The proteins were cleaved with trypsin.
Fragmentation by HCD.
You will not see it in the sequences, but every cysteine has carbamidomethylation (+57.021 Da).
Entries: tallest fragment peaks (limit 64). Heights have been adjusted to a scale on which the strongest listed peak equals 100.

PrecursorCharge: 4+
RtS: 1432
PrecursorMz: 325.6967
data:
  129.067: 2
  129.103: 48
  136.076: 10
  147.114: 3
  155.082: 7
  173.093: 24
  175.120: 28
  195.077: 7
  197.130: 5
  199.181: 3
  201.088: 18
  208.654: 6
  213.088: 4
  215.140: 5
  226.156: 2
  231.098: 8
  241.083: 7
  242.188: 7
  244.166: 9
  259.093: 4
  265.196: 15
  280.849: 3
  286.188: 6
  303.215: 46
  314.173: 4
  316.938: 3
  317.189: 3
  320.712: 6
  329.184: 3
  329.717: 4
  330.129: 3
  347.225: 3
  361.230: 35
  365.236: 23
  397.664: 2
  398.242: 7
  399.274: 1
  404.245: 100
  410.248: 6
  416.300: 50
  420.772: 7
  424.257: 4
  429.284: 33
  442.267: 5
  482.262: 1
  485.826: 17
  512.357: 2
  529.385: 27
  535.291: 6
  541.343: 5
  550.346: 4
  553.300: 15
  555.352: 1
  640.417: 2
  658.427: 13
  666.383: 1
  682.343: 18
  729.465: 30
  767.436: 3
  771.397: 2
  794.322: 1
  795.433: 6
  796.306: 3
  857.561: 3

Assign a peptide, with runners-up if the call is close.
AEELKAELLKR
Confidence: almost certain

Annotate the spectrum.
175.120 = y1, 303.215 = y2, 416.300 = y3, 208.654 = y3^2, 529.385 = y4, 265.196 = y4^2, 658.427 = y5, 329.717 = y5^2, 729.465 = y6, 365.236 = y6^2, 857.561 = y7, 429.284 = y7^2, 485.826 = y8^2, 550.346 = y9^2, 410.248 = y10^3, 201.088 = b2, 330.129 = b3, 771.397 = b7, 286.188 = y2-NH3, 399.274 = y3-NH3, 512.357 = y4-NH3, 640.417 = y5-H2O, 320.712 = y5-H2O^2, 420.772 = y7-NH3^2, 541.343 = y9-H2O^2, 553.300 = b5-H2O, 173.093 = a2, 231.098 = int. EE-CO, 241.083 = int. EE-H2O, 242.188 = int. LK, 259.093 = int. EE, 314.173 = int. AEL, 329.184 = int. KAE, 442.267 = int. ELKA

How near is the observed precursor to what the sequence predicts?
By calculation the m/z is 325.6962, which means an error of +1.5 ppm.

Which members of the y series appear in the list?
y1, y2, y3, y4, y5, y6, y7, y8, y9 and y10.

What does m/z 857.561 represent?
At m/z 857.561: y7, corresponding to the last 7 residues (KAELLKR), charge 1+.